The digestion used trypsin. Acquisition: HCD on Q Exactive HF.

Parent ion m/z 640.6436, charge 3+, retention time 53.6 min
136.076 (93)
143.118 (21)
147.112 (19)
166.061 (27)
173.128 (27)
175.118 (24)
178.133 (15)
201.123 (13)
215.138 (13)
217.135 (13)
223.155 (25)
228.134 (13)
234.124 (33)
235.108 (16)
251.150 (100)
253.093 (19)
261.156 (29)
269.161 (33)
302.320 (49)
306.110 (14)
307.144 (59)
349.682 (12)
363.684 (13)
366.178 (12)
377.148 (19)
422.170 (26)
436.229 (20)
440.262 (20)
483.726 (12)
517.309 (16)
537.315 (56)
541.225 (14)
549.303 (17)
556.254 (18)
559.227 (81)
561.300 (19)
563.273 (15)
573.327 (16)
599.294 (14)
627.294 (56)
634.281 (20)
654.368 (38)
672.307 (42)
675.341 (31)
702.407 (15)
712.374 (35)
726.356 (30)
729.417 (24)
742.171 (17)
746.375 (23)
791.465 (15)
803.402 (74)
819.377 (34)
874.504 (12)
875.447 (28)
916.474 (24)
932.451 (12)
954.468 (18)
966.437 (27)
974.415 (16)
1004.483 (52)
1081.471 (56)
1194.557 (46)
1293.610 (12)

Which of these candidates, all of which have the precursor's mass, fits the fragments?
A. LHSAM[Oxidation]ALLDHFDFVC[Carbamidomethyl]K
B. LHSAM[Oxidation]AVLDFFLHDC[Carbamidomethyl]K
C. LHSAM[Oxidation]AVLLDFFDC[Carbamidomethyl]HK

It is B, LHSAM[Oxidation]AVLDFFLHDC[Carbamidomethyl]K. Matching b and y ions: 6 for A, 17 for B and 10 for C.

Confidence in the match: 99%
Ion assignments: 147.112 [y1] | 223.155 [a2] | 251.150 [b2] | 306.110 [int(SAM[Oxidation])] | 307.144 [y2] | 363.684 [b7++] | 366.178 [int(LHD)] | 377.148 [int(SAM[Oxidation]A)] | 422.170 [y3] | 483.726 [y7++] | 541.225 [y4-H2O] | 556.254 [b5] | 559.227 [y4] | 599.294 [a6] | 627.294 [b6] | 672.307 [y5] | 726.356 [b7] | 819.377 [y6] | 954.468 [b9] | 966.437 [y7] | 1081.471 [y8] | 1194.557 [y9] | 1293.610 [y10]